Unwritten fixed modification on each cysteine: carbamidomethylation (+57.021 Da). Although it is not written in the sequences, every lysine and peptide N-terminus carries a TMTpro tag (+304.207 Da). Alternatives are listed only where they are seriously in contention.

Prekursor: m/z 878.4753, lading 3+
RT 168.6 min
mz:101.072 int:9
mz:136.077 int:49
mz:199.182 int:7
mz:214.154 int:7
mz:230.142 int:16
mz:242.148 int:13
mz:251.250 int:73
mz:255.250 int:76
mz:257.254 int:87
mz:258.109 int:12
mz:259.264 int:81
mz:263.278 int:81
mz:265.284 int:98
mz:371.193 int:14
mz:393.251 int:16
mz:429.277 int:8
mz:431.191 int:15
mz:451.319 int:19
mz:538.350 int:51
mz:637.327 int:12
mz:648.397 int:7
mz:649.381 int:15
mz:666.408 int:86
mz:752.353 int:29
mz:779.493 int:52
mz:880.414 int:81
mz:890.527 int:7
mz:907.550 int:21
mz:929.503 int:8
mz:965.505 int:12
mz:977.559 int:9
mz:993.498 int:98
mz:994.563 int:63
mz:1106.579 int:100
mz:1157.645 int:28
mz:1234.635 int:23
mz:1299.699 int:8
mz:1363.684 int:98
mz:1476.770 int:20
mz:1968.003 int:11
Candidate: NM[+15.9949]ADQIIQEIYSQIQSK
P(correct): 99%
Modified residues: oxidation on M2; Elemental formula: C102[13C]14H191N25[15N]4O37S; Bonds covered: 13 of 16; Protein match: Transketolase (Tkt, G3GUU5); Precursor neutral mass: 2632.404 Da; Residues whose order the peaks leave open: N1-A3, Y11-S12
Fragment matches: y1 at 451.32, y2 at 538.35, y3 at 666.41, y4 at 779.49, y5 at 907.55, y7 at 1157.65, b3 at 637.33, b4 at 752.35, b5 at 880.41, b6 at 993.50, b7 at 1106.58, b8 at 1234.64, b9 at 1363.68, b10 at 1476.77, b14 at 1968.00, y3-18 at 648.40, y3-17 at 649.38, y5-17 at 890.53, y6-17 at 977.56, b6-64 at 929.50, a6 at 965.51, int(QI-28) at 214.15, int(QI) at 242.15, int(QE) at 258.11, int(IQE) at 371.19, imm Q at 101.07, imm Y at 136.08

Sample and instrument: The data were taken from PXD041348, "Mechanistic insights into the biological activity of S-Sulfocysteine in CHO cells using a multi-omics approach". Organism: Cricetulus griseus. Proteolytic enzyme: trypsin. The instrument was timsTOF Pro.